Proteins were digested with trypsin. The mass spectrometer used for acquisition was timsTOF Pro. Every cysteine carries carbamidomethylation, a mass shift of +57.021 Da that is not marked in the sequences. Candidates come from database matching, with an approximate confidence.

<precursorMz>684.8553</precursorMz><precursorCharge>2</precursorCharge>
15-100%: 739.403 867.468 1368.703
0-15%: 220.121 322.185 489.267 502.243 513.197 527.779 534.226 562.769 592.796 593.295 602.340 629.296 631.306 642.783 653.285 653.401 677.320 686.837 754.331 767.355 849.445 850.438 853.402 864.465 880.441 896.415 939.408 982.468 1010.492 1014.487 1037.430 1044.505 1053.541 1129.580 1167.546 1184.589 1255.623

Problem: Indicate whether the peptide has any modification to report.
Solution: Negative.

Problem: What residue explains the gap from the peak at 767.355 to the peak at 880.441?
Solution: The residue matching the gap of 113.086 is leucine or isoleucine (L/I), residue mass 113.084.

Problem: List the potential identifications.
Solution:
  LAMWQHLENVK	0.99

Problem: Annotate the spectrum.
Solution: 1368.703 (prec); 739.403 (y6); 867.468 (y7); 1053.541 (y8); 1255.623 (y10); 849.445 (y7-H2O); 602.340 (y5); 1184.589 (y9); 502.243 (b4); 592.796 (y9(2+)); 880.441 (b7); 850.438 (y7-NH3); 1167.546 (y9-NH3); 489.267 (y4); 767.355 (b6)

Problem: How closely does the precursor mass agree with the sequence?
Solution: A theoretical m/z of 684.8583 puts the error at -4.3 ppm.